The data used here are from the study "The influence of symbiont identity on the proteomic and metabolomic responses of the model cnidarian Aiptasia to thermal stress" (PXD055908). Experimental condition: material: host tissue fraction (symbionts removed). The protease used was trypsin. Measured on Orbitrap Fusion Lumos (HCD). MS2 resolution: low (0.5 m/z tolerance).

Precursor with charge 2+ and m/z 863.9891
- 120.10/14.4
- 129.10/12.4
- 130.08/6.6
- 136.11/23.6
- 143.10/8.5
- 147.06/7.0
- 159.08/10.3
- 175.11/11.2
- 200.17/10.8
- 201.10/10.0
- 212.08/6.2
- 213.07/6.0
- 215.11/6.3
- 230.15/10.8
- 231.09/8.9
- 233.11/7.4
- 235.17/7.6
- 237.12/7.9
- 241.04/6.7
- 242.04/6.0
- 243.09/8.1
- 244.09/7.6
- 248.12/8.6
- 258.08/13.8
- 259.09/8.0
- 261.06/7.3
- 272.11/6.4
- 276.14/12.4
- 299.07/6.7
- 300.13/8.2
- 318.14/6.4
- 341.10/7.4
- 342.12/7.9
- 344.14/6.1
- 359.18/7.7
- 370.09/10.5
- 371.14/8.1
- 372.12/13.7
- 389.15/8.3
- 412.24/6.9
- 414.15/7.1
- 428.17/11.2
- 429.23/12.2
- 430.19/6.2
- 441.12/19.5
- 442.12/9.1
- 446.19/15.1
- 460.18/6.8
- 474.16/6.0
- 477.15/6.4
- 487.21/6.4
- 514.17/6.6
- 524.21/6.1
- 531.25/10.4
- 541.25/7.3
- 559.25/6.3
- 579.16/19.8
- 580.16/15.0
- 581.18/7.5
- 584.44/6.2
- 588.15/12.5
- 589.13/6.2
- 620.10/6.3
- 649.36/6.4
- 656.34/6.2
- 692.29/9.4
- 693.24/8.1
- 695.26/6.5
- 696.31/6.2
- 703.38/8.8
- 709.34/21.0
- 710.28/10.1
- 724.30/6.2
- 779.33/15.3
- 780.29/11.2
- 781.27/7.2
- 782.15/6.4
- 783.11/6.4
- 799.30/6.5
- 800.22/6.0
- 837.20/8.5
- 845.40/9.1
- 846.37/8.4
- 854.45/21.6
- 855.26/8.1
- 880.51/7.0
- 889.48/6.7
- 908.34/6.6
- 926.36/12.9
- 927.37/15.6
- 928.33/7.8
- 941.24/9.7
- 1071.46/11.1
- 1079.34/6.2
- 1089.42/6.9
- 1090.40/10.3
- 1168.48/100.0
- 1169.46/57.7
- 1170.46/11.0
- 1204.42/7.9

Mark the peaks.
- y1+ +R, 175.11
- y3+ +AL, 359.18
- y7+, 709.34
- y8+ +Q, 837.20
- y9+ +A, 908.34
- y10+ +Y, 1071.46
- y11+ +P, 1168.48
- b2+ +QF, 276.14
- b3+ +L, 389.15
- b4+ +G, 446.19
- b5+ +I, 559.25
- b6+ +P, 656.34
- y3-H2O+, 341.10
- y3-NH3+, 342.12
- y7-NH3+, 692.29
- b2-H2O+, 258.08
- b3-NH3+, 372.12
- b4-H2O+, 428.17
- b4-NH3+, 429.23
- b5-H2O+, 541.25
- a2+, 248.12
- a5+, 531.25
- imm. F, 120.10
- imm. Y, 136.11
- y7+ isotope, 710.28
- y11+ isotope, 1169.46

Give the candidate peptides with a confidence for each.
QFLGIPYAQPPVGALR (almost certain, 99%)

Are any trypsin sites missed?
No.

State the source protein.
Carboxylic ester hydrolase (A0A913X6Z6), residues 53 to 68; it is shared, with other genes numbering 1.

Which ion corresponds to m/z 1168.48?
What appears at m/z 1168.48 is y11+, namely the last 11 residues (PYAQPPVGALR), charge 1+.